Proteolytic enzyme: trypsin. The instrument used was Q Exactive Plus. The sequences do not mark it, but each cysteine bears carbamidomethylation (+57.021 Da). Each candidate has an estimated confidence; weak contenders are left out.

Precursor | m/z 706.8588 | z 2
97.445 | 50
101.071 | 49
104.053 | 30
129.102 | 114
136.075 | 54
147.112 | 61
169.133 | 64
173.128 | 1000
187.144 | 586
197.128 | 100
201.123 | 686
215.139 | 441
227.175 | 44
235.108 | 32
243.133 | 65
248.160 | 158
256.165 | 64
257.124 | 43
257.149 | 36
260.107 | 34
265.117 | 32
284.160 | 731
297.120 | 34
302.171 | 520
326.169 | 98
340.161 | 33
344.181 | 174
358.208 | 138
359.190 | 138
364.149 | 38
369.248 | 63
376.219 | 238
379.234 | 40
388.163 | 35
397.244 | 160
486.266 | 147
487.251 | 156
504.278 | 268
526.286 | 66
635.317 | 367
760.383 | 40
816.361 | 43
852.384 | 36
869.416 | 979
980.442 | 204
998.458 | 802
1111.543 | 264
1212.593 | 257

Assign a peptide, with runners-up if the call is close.
SLTLEYAMQQTK
Estimated confidence: high
Also possible: -

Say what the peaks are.
imm(Q) (101.07), imm(M) (104.05), y1-H2O (129.10), imm(Y) (136.08), y1 (147.11), a2 (173.13), int(LT-CO) (187.14), int(LT-H2O) (197.13), b2 (201.12), int(LT) (215.14), int(YA) (235.11), int(LE) (243.13), y2 (248.16), int(QQ) (257.12), int(MQ) (260.11), b3-H2O (284.16), b3 (302.17), int(TLE-H2O) (326.17), int(TLE) (344.18), y3-H2O (358.21), y3-NH3 (359.19), int(EYA) (364.15), y3 (376.22), int(MQQ) (388.16), b4-H2O (397.24), y4-H2O (486.27), y4-NH3 (487.25), y4 (504.28), b5-H2O (526.29), y5 (635.32), b7-H2O (760.38), y7-NH3 (852.38), y7 (869.42), y8-H2O (980.44), y8 (998.46), y9 (1111.54), y10 (1212.59)

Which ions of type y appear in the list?
y1, y2, y3, y4, y5, y7, y8, y9 and y10.

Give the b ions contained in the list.
b2 and b3.

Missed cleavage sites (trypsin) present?
It has none.